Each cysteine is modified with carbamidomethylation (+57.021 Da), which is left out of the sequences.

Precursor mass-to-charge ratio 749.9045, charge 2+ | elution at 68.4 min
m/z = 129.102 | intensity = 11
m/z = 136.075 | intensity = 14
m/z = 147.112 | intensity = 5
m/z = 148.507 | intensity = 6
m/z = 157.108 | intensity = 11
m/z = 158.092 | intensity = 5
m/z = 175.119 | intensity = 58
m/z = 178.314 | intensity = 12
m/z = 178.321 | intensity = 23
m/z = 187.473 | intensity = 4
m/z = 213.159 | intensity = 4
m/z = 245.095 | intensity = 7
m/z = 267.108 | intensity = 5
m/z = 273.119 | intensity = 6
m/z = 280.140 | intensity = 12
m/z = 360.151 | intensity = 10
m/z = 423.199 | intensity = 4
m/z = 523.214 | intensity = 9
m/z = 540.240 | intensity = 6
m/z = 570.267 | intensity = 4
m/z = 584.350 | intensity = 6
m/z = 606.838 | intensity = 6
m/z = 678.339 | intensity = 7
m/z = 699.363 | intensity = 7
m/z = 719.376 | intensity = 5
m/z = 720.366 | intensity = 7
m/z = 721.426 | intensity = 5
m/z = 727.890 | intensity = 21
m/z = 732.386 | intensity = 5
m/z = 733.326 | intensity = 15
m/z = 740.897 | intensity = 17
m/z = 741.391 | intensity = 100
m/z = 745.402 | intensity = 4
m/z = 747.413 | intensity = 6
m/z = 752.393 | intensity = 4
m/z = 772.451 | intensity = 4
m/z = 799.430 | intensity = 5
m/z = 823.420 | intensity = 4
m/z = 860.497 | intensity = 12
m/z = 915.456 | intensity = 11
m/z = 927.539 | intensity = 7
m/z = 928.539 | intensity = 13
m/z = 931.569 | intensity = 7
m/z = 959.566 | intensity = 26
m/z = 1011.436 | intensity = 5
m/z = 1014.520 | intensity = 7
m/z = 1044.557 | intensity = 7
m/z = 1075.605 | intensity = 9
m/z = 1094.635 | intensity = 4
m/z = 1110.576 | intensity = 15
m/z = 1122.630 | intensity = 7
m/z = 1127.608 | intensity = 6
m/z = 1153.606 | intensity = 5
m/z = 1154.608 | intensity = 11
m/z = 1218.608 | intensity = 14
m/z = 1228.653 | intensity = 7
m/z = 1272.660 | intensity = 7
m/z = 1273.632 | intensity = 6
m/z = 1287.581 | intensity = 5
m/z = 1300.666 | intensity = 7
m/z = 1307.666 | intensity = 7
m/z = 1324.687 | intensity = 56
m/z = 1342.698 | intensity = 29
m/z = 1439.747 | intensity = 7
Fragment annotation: precursor-NH3^2 (741.391) | y1 (175.119) | b11 (1324.687) | y11 (1342.698) | b8 (959.566) | precursor-H2O^2 (740.897) | y9-NH3 (1110.576) | Y immonium (136.075) | b7 (860.497) | y1-H2O (157.108) | y7 (915.456) | y3-NH3 (360.151) | y4-NH3 (523.214) | y8 (1014.520) | y10 (1228.653) | b9 (1122.630) | b11-NH3 (1307.666) | a8 (931.569) | y9 (1127.608) | b5 (584.350) | y2-NH3 (273.119) | y4 (540.240) | b6 (747.413) | y1-NH3 (158.092) | y6 (752.393) | internal-LV (213.159) | a9 (1094.635)
Top candidate: RNTLVYLVYSDR
Confidence in the match: 99%
Molecular formula: C67H107N19O20; Theoretical neutral mass: 1497.7940 Da; Share of listed intensity explained: 60%; Bond coverage: 10 of 11; Precursor neutral mass: 1497.794 Da

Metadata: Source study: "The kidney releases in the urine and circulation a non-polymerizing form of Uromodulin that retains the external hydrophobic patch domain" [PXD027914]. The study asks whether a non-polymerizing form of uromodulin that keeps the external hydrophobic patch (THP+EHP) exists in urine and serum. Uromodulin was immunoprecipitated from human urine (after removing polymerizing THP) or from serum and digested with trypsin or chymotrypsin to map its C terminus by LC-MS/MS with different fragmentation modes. The digestion used trypsin. Which fragmentation method? HCD.